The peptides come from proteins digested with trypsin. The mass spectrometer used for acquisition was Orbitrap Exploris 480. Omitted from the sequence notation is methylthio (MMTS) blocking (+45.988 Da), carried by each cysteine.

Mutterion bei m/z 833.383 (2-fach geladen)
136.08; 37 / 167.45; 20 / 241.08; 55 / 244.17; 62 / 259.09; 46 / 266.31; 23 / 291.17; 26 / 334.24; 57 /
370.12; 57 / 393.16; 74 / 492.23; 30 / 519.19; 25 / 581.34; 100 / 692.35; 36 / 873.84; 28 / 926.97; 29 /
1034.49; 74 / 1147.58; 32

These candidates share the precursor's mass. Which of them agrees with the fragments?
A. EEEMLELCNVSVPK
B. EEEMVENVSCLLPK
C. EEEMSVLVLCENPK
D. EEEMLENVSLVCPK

Choice D, EEEMLENVSLVCPK.

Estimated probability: 99%
Interpreted peaks: 241.08 = b2-H2O, 244.17 = y2, 259.09 = b2, 370.12 = b3-H2O, 393.16 = y3, 492.23 = y4, 692.35 = y6, 1034.49 = y9, 1147.58 = y10